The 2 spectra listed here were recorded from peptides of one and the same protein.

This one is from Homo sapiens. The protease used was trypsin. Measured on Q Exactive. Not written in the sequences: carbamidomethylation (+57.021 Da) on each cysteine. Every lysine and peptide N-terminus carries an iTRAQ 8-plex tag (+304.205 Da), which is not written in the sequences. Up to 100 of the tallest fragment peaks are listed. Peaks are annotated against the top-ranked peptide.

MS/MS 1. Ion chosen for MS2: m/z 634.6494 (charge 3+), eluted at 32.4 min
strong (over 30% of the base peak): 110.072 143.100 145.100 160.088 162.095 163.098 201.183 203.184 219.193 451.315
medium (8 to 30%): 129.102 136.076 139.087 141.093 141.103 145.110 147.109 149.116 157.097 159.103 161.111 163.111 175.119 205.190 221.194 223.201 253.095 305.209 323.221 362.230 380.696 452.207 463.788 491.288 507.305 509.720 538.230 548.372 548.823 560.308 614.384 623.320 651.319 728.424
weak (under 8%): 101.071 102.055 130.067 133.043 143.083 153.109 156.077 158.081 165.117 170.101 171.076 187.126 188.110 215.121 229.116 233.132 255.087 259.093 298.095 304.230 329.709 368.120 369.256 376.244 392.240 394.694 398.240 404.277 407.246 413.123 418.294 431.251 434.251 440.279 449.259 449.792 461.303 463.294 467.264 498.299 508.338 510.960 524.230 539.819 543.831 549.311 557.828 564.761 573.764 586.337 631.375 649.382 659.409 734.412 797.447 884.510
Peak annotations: 110.072: Imm-H, 133.043: Imm-C(cam), 136.076: Imm-Y, 305.209: tag ion, 368.120: int HDN[+0.9840], 394.694: b3++, 413.123: int CHD, 434.251: y5-NH3++, 451.315: y1, 452.207: b4++, 463.294: a1, 491.288: b1, 509.720: b5++, 538.230: b6++, 614.384: y2, 623.320: a2, 651.319: b2, 728.424: y3, 884.510: y5
Top candidate: WCHDN[+0.9840]GVNYK
Probability correct: 99%
Alternatives: none close

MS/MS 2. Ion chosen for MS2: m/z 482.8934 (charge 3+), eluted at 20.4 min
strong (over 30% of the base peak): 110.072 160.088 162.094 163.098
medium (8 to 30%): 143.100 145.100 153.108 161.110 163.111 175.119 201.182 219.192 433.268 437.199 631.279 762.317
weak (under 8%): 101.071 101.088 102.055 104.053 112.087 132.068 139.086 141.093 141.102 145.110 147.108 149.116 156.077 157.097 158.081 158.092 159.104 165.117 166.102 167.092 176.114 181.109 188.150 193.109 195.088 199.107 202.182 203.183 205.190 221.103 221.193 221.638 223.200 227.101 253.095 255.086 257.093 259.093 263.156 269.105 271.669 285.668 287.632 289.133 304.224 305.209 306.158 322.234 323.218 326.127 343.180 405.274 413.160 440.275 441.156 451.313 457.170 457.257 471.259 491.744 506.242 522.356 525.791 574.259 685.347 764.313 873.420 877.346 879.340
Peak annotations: 101.071: Imm-Q, 104.053: Imm-M, 110.072: Imm-H, 112.087: Imm-R-NH3, 158.092: y1-NH3, 175.119: y1, 285.668: b2++, 287.632: y4++, 289.133: y2-NH3, 306.158: y2, 326.127: int MGH, 343.180: b3++, 405.274: a1, 433.268: b1, 437.199: y3, 441.156: int HDMG, 457.170: int MGHM, 574.259: y4, 631.279: y5, 685.347: b3, 762.317: y6, 873.420: b5, 877.346: y7
Top candidate: QHDMGHMMR
Probability correct: 99%
Alternatives: none close

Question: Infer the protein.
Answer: Fibronectin (FN1, P02751).